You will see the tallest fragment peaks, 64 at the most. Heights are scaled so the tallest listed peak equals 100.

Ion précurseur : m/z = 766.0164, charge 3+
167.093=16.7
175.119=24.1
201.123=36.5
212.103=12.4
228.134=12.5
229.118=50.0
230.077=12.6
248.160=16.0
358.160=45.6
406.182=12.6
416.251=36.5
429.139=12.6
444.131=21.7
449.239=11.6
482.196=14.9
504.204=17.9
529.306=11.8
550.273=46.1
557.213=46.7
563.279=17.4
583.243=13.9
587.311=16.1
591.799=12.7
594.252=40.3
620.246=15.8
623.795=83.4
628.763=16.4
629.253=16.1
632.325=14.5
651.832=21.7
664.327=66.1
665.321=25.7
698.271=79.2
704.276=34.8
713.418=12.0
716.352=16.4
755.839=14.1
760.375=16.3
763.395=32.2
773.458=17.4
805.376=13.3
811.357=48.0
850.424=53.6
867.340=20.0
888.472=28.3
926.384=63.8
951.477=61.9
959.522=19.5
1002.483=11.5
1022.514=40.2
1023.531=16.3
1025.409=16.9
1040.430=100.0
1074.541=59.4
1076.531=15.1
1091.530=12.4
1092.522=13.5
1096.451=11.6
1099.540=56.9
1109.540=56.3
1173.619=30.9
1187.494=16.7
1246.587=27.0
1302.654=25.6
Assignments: 248.160 y2 +TK, 449.239 y4 +NS, 563.279 y5 +N, 664.327 y6 +T, 763.395 y7 +V, 850.424 y8 +S, 951.477 y9 +T, 1022.514 y10 +A, 1109.540 y11 +S, 482.196 b4, 583.243 b5 +T, 698.271 b6 +D, 811.357 b7 +I, 406.182 b7 2+, 926.384 b8 +D, 1040.430 b9 +N, 1187.494 b10 +F, 594.252 b10 2+, 1091.530 y11-H2O, 1092.522 y11-NH3, 628.763 b11-H2O 2+, 629.253 b11-NH3 2+, 167.093 a1, 201.123 internal VT, 229.118 internal DI, 230.077 internal DN
Peptide: H[+57.0215]TDATDIDNFSATSVTNNSTK (confidence 40%); [+57.0215]-HTDATDIDNFSATSVTNNSTK (confidence 15%); HTD[+57.0215]ATDIDNFSATSVTNNSTK (confidence 10%)
Too few site-determining ions to place the modification firmly.

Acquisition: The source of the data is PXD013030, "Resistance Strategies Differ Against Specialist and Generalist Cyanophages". The sample was digested using trypsin. Instrument: Q Exactive, HCD.